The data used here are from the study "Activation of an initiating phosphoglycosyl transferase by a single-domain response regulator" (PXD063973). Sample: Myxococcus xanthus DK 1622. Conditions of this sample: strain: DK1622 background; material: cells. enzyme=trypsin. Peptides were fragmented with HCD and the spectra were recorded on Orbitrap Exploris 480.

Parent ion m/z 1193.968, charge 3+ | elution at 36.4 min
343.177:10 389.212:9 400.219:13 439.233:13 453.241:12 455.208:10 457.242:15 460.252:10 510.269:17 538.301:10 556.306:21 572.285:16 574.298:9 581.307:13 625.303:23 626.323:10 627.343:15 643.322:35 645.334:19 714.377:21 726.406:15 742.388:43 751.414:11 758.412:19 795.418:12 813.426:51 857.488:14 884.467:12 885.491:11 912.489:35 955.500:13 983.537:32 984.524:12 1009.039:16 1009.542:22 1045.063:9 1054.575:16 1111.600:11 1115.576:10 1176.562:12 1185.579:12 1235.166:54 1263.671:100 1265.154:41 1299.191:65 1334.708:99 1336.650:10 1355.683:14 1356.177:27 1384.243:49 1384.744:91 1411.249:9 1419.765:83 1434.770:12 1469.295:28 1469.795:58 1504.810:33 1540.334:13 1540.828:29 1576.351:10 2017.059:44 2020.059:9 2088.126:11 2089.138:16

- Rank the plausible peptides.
  WGVSAAAVAVAAGPAAAAAPVEEKTEFTVVLANAGANK
How sure: firm, 99%

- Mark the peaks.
  389.21,y4
460.25,y5 +A
574.30,y6 +N
645.33,y7 +A
758.41,y8 +L
857.49,y9 +V
1434.77,y14
2017.06,y19
1009.04,y19²⁺
2088.13,y20 +A
1235.17,y25²⁺
1263.67,y26²⁺ +G
1299.19,y27²⁺ +A
1334.71,y28²⁺ +A
1384.24,y29²⁺ +V
1419.77,y30²⁺ +A
1469.30,y31²⁺ +V
1504.81,y32²⁺ +A
1540.33,y33²⁺ +A
343.18,b3 +WGV
572.29,b6 +SAA
643.32,b7 +A
742.39,b8 +V
813.43,b9 +A
912.49,b10 +V
983.54,b11 +A
1054.58,b12 +A
1111.60,b13 +G
1411.25,y30-NH3²⁺
625.30,b7-H2O
795.42,b9-H2O
1009.54,y19²⁺ 13C
1384.74,y29²⁺ 13C
1469.80,y31²⁺ 13C
1540.83,y33²⁺ 13C
2089.14,y20 13C